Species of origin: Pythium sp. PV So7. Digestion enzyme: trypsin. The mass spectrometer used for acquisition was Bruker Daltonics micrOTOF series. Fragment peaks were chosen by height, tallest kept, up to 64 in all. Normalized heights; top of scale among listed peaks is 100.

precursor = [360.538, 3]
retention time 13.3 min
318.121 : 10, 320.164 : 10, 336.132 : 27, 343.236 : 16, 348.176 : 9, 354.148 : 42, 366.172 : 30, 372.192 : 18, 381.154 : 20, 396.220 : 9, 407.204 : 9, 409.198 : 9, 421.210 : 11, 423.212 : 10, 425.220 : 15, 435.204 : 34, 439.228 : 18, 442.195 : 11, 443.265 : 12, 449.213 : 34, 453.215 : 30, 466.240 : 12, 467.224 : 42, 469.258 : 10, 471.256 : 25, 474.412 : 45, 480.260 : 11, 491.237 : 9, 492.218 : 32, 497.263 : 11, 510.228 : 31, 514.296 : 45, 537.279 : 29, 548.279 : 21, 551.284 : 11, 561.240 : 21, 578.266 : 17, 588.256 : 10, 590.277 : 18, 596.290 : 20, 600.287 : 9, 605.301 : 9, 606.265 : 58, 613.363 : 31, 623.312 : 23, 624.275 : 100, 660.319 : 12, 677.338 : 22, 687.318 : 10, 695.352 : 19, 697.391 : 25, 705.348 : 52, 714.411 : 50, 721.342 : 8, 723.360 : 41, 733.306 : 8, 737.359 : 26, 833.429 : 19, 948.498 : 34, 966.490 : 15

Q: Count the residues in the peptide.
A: The peptide has 10 residues.

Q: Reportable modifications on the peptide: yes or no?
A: The answer is no.

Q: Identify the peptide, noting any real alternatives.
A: IDHTVGNVPK, confident

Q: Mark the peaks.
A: y3 343.236, b3 366.172, a4 439.228, b4-H2O 449.213, b4 467.224, y5-NH3 497.263, y5 514.296, b5-H2O 548.279, b6-H2O 605.301, y6 613.363, b6 623.312, y7-NH3 697.391, y7 714.411, b7 737.359, y9-H2O 948.498, y9 966.490

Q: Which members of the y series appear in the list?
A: y3, y5, y6, y7 and y9.

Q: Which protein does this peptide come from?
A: 4-hydroxyphenylpyruvate dioxygenase (P43SY_003425, A0AAD5LL67, Pythium insidiosum), residues 218 to 227.